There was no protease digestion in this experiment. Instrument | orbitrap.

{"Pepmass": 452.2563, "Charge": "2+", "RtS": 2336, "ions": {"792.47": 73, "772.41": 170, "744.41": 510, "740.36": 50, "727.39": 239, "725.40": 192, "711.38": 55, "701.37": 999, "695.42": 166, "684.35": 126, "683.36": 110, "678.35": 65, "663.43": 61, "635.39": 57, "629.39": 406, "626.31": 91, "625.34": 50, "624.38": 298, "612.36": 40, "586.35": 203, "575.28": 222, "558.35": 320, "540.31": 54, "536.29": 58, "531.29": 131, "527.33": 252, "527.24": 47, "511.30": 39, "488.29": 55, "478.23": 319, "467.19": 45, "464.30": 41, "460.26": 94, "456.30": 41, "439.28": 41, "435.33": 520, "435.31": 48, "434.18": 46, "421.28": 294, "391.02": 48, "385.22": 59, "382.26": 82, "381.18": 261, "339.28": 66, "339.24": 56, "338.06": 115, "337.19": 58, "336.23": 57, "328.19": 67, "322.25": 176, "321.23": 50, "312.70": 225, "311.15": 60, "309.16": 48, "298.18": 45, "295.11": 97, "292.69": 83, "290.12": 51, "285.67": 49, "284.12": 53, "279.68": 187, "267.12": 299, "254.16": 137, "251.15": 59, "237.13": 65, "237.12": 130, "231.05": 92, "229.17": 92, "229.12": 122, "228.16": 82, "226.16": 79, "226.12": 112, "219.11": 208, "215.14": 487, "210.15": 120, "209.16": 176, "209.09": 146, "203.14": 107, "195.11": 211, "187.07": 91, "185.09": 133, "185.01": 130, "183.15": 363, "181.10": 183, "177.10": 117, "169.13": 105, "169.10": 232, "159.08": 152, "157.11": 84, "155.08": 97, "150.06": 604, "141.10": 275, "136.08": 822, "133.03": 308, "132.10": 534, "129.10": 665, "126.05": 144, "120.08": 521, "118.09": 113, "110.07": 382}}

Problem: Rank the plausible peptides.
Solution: RPKGFDAL - 99%

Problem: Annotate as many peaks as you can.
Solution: 701.37 is b6, 132.10 is y1, 120.08 is immonium F, 744.41 is a7, 558.35 is a5, 586.35 is b5, 772.41 is b7, 254.16 is b2, 684.35 is b6-NH3, 683.36 is b6-H2O, 203.14 is y2, 382.26 is b3, 237.13 is b2-NH3, 439.28 is b4

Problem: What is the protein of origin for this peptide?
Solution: E1A-binding protein p400 (EP400, Q96L91), residues 917 to 924.